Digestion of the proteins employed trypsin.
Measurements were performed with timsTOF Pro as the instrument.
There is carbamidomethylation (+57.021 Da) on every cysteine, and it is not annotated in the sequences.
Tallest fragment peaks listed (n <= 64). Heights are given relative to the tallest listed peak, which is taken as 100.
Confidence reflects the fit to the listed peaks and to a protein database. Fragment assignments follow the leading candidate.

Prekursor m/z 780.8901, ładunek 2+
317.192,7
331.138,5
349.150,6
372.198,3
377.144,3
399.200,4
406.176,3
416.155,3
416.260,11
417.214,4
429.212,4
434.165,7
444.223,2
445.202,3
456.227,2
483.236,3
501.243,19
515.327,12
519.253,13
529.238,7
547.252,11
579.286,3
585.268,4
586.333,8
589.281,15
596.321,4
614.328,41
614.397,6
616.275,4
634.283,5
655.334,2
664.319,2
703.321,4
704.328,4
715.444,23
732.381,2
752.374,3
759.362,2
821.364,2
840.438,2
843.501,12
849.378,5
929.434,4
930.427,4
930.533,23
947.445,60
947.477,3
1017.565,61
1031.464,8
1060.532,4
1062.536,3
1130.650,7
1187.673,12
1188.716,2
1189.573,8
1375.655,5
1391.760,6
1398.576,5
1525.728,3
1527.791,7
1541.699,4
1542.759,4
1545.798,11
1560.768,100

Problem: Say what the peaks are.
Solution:
m/z 589.281: y5
m/z 703.321: y6
m/z 947.445: y8
m/z 1060.532: y9
m/z 1189.573: y10
m/z 1375.655: y11
m/z 752.374: y12++
m/z 372.198: b3
m/z 501.243: b4
m/z 614.328: b5
m/z 929.434: y8-H2O
m/z 930.427: y8-NH3
m/z 483.236: b4-H2O
m/z 596.321: b5-H2O
m/z 840.438: b7-H2O
m/z 586.333: a5
m/z 1560.768: precursor
m/z 429.212: int(WEI)
m/z 444.223: int(KWE)
m/z 585.268: int(PFNPE)

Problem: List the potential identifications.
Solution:
#1 GKWEIPFNPEDTK | secure